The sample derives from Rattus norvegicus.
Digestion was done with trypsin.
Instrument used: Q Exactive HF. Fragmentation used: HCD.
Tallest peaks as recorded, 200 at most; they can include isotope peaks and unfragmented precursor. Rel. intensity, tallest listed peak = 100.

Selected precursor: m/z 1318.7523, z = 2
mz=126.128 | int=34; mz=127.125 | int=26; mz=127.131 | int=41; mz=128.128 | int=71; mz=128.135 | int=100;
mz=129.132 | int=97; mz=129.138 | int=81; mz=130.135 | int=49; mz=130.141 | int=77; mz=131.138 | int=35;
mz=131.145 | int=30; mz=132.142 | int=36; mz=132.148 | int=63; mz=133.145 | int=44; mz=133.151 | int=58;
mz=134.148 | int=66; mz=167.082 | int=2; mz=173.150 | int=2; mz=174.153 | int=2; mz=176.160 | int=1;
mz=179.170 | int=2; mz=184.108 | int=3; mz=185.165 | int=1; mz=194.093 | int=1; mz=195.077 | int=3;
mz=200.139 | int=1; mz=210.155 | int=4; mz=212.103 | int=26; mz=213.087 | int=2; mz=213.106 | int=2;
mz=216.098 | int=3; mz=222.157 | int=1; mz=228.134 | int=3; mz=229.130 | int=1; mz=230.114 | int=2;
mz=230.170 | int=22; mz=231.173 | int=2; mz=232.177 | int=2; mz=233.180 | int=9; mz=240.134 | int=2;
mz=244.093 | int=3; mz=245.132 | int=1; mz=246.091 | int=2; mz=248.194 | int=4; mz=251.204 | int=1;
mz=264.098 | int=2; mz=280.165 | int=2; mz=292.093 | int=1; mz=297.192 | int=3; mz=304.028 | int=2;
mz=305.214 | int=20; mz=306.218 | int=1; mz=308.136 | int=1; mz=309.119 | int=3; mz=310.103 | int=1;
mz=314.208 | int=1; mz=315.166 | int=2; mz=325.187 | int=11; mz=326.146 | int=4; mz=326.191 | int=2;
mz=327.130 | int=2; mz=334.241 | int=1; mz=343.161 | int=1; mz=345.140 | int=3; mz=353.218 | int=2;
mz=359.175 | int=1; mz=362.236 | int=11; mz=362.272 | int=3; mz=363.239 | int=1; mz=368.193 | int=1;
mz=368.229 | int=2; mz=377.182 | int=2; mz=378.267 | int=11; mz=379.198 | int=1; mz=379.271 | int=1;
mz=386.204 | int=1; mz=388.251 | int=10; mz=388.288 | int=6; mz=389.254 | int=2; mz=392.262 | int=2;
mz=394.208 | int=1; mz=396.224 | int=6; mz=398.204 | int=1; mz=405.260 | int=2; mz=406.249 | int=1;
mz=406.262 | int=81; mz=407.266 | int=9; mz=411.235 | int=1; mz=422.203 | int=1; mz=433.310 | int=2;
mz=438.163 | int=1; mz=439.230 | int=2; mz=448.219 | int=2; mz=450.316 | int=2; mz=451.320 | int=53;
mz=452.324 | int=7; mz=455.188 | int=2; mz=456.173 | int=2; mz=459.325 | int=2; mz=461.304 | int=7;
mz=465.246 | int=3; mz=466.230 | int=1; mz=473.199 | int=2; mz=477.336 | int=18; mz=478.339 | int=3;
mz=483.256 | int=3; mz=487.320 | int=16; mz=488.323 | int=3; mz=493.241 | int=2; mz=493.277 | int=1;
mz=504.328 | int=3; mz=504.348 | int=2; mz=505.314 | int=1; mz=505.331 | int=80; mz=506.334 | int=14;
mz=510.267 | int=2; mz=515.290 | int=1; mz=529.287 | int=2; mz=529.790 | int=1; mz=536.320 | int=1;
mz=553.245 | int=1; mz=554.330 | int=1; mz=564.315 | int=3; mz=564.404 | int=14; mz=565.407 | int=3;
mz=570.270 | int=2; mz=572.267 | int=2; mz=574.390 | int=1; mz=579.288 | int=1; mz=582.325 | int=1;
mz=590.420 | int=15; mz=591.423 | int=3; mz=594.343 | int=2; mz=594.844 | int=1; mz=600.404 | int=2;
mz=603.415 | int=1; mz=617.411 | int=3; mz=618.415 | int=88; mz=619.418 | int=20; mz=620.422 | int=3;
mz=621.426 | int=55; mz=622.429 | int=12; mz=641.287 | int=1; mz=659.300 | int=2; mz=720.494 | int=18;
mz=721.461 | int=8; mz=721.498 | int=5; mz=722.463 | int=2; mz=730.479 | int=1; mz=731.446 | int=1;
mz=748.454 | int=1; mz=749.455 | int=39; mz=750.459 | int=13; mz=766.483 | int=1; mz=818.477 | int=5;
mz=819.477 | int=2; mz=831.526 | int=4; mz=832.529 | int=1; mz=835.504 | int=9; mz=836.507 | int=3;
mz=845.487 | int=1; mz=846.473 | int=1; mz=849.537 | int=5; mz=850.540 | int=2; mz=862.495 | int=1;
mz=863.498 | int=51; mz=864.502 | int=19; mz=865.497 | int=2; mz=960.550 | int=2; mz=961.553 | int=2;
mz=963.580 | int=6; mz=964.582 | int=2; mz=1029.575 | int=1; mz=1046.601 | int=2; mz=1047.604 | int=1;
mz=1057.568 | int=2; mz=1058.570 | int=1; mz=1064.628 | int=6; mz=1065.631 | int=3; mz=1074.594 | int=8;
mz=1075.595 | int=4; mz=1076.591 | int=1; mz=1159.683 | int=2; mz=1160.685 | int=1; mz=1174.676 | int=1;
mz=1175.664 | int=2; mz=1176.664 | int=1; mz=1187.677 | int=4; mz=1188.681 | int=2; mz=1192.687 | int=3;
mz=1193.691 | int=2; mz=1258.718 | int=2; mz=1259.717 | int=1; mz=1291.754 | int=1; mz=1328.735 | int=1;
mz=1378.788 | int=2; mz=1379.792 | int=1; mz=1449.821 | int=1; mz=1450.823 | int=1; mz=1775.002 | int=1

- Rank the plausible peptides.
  {"(+304.21)-TVLMNPNIASVQTNEVGLK(+304.21)": 0.99}

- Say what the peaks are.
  [(451.320, "y1"), (564.404, "y2"), (621.426, "y3"), (720.494, "y4"), (849.537, "y5"), (963.580, "y6"), (1064.628, "y7"), (1192.687, "y8"), (1291.754, "y9"), (1378.788, "y10"), (1449.821, "y11"), (406.262, "b1"), (505.331, "b2"), (618.415, "b3"), (749.455, "b4"), (863.498, "b5"), (960.550, "b6"), (1074.594, "b7"), (1187.677, "b8"), (1258.718, "b9"), (433.310, "y1-18"), (603.415, "y3-18"), (831.526, "y5-18"), (1174.676, "y8-18"), (1175.664, "y8-17"), (487.320, "b2-18"), (600.404, "b3-18"), (731.446, "b4-18"), (845.487, "b5-18"), (846.473, "b5-17"), (1057.568, "b7-17"), (378.267, "a1"), (477.336, "a2"), (590.420, "a3"), (721.461, "a4"), (835.504, "a5"), (1046.601, "a7"), (1159.683, "a8"), (184.108, "internal NP-28"), (200.139, "internal NI-28"), (212.103, "internal NP"), (216.098, "internal TN"), (228.134, "internal NI"), (230.114, "internal QT"), (244.093, "internal NE"), (245.132, "internal LM"), (246.091, "internal MN"), (315.166, "internal SVQ"), (325.187, "internal PNI"), (326.146, "internal NPN"), (327.130, "internal TNE-18"), (343.161, "internal NEV"), (345.140, "internal TNE"), (359.175, "internal LMN"), (386.204, "internal NIAS"), (396.224, "internal PNIA"), (439.230, "internal NPNI"), (473.199, "internal QTNE"), (483.256, "internal PNIAS"), (582.325, "internal PNIASV"), (305.214, "whole tag"), (126.128, "reporter ion"), (127.125, "reporter ion"), (127.131, "reporter ion"), (128.128, "reporter ion"), (128.135, "reporter ion"), (129.132, "reporter ion"), (129.138, "reporter ion"), (130.135, "reporter ion"), (130.141, "reporter ion"), (131.138, "reporter ion"), (131.145, "reporter ion"), (132.142, "reporter ion"), (132.148, "reporter ion"), (133.145, "reporter ion"), (133.151, "reporter ion"), (134.148, "reporter ion"), (213.106, "internal NP 13C"), (306.218, "whole tag 13C"), (326.191, "internal PNI 13C"), (379.271, "a1 13C"), (407.266, "b1 13C"), (452.324, "y1 13C"), (478.339, "a2 13C"), (488.323, "b2-18 13C"), (506.334, "b2 13C"), (565.407, "y2 13C"), (591.423, "a3 13C"), (619.418, "b3 13C"), (620.422, "b3 13C2"), (622.429, "y3 13C"), (721.498, "y4 13C"), (722.463, "a4 13C"), (750.459, "b4 13C"), (832.529, "y5-18 13C"), (836.507, "a5 13C"), (850.540, "y5 13C"), (864.502, "b5 13C"), (961.553, "b6 13C"), (964.582, "y6 13C"), (1047.604, "a7 13C"), (1058.570, "b7-17 13C"), (1065.631, "y7 13C"), (1075.595, "b7 13C"), (1076.591, "b7 13C2"), (1160.685, "a8 13C"), (1176.664, "y8-17 13C"), (1188.681, "b8 13C"), (1193.691, "y8 13C"), (1259.717, "b9 13C"), (1379.792, "y10 13C"), (1450.823, "y11 13C")]